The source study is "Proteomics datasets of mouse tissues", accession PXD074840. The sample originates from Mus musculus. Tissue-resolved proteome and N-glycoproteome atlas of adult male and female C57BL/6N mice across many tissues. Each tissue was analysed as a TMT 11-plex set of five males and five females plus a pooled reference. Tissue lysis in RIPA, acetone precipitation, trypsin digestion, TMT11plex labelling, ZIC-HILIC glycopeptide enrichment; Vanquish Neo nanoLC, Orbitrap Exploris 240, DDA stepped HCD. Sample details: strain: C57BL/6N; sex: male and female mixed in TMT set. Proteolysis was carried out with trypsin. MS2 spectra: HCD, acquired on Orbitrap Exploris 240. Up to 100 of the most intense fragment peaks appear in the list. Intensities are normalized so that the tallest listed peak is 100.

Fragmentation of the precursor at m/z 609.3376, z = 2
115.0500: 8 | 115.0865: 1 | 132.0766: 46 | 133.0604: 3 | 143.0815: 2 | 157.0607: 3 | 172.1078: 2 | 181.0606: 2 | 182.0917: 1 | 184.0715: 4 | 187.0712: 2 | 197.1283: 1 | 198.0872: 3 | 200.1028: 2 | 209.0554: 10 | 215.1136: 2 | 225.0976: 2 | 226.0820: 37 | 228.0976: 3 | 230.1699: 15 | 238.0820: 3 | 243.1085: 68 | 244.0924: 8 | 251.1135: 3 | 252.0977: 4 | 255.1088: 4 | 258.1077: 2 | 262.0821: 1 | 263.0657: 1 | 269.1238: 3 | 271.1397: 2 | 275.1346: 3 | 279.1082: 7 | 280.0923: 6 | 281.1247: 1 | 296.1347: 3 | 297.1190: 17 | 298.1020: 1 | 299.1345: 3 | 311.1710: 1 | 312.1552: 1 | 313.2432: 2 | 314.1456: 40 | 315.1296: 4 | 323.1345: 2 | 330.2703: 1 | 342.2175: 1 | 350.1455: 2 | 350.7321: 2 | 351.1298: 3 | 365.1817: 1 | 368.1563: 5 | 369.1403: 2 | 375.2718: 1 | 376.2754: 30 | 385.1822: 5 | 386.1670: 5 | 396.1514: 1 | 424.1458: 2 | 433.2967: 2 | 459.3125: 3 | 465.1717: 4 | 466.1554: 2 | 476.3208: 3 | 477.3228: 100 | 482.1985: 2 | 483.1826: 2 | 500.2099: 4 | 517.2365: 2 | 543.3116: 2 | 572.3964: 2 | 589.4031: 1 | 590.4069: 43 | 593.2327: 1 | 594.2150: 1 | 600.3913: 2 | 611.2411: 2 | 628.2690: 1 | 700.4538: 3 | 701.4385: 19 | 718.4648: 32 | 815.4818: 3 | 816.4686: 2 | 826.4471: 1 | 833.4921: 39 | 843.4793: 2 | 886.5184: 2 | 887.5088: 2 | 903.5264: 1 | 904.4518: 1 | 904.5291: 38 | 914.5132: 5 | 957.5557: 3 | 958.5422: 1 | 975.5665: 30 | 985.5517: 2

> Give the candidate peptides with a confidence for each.
NQAADQITK(tmt)
P(correct): 99%

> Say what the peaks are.
115.0865 int(AA-CO)
143.0815 int(AA)
172.1078 int(QA-CO)
187.0712 int(AD)
200.1028 int(QA)
215.1136 a2
225.0976 b2-H2O
226.0820 b2-NH3
230.1699 cleaved tag
243.1085 b2
244.0924 int(DQ)
258.1077 int(AAD)
271.1397 int(QAA)
296.1347 b3-H2O
297.1190 b3-NH3
314.1456 b3
315.1296 int(ADQ)
350.7321 y4-H2O++
368.1563 b4-NH3
376.2754 y1
385.1822 b4
386.1670 int(QAAD)
459.3125 y2-H2O
477.3228 y2
482.1985 b5-H2O
483.1826 b5-NH3
500.2099 b5
543.3116 y8-H2O++
572.3964 y3-H2O
590.4069 y3
611.2411 b6-NH3
628.2690 b6
700.4538 y4-H2O
701.4385 y4-NH3
718.4648 y4
815.4818 y5-H2O
816.4686 y5-NH3
833.4921 y5
886.5184 y6-H2O
887.5088 y6-NH3
904.5291 y6
957.5557 y7-H2O
958.5422 y7-NH3
975.5665 y7